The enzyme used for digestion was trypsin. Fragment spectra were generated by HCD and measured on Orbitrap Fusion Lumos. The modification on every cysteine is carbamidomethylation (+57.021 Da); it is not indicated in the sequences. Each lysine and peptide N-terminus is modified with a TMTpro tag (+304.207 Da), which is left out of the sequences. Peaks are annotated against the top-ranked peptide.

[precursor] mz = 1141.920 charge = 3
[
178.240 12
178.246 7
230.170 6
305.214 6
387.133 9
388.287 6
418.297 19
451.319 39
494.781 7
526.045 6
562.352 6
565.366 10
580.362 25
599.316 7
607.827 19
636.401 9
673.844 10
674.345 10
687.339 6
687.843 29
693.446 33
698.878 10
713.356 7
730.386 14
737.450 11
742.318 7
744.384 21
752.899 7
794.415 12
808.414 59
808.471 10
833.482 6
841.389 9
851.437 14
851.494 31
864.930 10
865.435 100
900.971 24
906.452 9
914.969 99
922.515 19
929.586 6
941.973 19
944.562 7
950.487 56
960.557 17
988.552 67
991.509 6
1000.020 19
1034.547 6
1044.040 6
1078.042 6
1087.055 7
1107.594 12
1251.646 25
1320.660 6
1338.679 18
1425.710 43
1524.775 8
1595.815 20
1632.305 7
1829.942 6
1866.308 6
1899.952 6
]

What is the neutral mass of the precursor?
The calculation (m/z − 1.00728) × 3 returns 3422.738 Da.

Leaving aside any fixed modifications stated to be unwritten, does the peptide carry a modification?
No reportable modification.

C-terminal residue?
K = lysine.

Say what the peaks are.
y1 +K: 451.319
y2 +E: 580.362
y3 +L: 693.446
y4 +D: 808.471
y5 +N: 922.515
y7 +GQ: 1107.594
y9 +GS: 1251.646
y10 +S: 1338.679
y11 +S: 1425.710
y11++: 713.356
y12 +V: 1524.775
y13 +A: 1595.815
b1 +L: 418.297
b2 +F: 565.366
b3 +A: 636.401
b4 +T: 737.450
b5 +N: 851.494
b6 +H: 988.552
b6++: 494.781
b8++ +PE: 607.827
b9++ +C: 687.843
b10++ +L: 744.384
b11++ +Q: 808.414
b12++ +N: 865.435
b13++ +V: 914.969
b14 +A: 1899.952
b14++: 950.487
b15++ +V: 1000.020
b17++ +SS: 1087.055
y2-H2O: 562.352
y10-H2O: 1320.660
b5-H2O: 833.482
b8-NH3++: 599.316
b13-NH3++: 906.452
b14-NH3++: 941.973
b15-NH3++: 991.509
b17-H2O++: 1078.042
a6: 960.557
internal PEC: 387.133
internal PECLQN: 742.318
intact tag: 305.214

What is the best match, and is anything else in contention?
- LFATNHPECLQNVAVSSGSGQNDLEK | high

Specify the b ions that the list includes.
b1, b2, b3, b4, b5, b6, b8, b9, b10, b11, b12, b13, b14, b15 and b17.

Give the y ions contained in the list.
y1, y2, y3, y4, y5, y7, y9, y10, y11, y12 and y13.